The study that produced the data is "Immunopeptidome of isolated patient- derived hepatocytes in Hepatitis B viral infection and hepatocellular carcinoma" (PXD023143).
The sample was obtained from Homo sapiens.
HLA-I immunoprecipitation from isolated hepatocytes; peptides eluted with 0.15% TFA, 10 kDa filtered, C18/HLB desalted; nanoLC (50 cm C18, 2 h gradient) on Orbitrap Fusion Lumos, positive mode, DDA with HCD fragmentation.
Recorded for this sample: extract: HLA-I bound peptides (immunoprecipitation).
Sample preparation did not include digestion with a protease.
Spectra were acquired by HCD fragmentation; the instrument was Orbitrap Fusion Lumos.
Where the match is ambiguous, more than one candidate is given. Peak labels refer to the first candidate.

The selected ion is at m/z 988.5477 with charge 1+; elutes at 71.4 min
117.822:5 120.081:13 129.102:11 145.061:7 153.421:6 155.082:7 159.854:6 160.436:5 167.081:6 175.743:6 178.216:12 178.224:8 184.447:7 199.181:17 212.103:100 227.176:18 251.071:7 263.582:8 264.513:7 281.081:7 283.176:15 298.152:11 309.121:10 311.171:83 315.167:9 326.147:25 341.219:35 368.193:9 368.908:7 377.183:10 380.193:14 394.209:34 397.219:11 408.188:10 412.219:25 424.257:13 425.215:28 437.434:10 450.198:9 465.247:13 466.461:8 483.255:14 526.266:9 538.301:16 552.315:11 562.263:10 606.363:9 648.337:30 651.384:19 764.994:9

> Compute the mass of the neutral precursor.
It is 987.540 Da, since (m/z − 1.00728) × 1 gives that value.

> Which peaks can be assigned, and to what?
* 648.337 = y6+
* 227.176 = b2+
* 341.219 = b3+
* 552.315 = b5+
* 651.384 = b6+
* 199.181 = a2+
* 120.081 = immonium F

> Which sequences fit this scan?
IINPNVTAF, probability 95%

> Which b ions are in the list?
b2, b3, b5 and b6.

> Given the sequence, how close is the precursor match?
The computed m/z is 988.5462; the error is therefore +1.5 ppm.